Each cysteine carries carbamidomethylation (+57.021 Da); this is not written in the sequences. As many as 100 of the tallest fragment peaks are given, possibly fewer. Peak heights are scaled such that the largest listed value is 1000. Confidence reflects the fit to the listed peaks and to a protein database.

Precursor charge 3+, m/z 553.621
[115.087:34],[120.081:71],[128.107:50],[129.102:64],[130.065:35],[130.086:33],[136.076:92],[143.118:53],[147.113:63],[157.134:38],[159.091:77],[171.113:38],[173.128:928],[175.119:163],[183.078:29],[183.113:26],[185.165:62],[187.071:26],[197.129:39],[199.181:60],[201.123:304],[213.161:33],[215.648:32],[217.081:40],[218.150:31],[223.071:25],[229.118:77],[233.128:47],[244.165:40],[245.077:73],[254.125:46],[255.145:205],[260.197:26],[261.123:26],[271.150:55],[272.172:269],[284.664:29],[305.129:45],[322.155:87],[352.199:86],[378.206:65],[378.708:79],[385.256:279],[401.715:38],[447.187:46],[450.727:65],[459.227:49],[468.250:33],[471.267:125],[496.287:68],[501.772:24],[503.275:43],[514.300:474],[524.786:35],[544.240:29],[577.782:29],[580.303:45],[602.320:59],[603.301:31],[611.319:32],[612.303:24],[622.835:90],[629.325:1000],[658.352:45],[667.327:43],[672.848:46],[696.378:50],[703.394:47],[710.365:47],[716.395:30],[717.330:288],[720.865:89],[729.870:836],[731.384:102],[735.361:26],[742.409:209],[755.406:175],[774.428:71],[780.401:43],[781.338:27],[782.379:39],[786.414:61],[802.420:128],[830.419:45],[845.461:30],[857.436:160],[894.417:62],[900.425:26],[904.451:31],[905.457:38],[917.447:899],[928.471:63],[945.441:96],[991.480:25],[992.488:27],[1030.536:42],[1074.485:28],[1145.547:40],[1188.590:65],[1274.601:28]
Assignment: SLNRPYADIDELPR (confident)
PTMs: none
Formula: C72H115N21O24
Monoisotopic mass: 1657.8424 Da
Explained intensity: 70%
Cleavages seen: 13 of 13
Explained peaks: 175.119: y1 | 272.172: y2 | 385.256: y3 | 514.300: y4 | 629.325: y5 | 742.409: y6 | 857.436: y7 | 928.471: y8 | 1188.590: y10 | 672.848: y11++ | 729.870: y12++ | 786.414: y13++ | 201.123: b2 | 471.267: b4 | 284.664: b5++ | 731.384: b6 | 802.420: b7 | 401.715: b7++ | 917.447: b8 | 459.227: b8++ | 1030.536: b9 | 1274.601: b11 | 255.145: y2-NH3 | 496.287: y4-H2O | 611.319: y5-H2O | 612.303: y5-NH3 | 720.865: y12-H2O++ | 183.113: b2-H2O | 900.425: b8-NH3 | 173.128: a2 | 774.428: a7 | 187.071: AD internal | 217.081: DE-CO internal | 229.118: DI internal | 233.128: PY-CO internal | 245.077: DE internal | 261.123: PY internal | 271.150: NR internal | 447.187: PYAD internal | 136.076: Y immonium

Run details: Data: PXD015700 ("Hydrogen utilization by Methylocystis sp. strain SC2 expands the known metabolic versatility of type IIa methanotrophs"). The sample under study is from Methylocystis hydrogenophila. Recorded for this sample: strain: SC2; material: cells. Cleaved with trypsin. Instrument for these spectra: Q Exactive.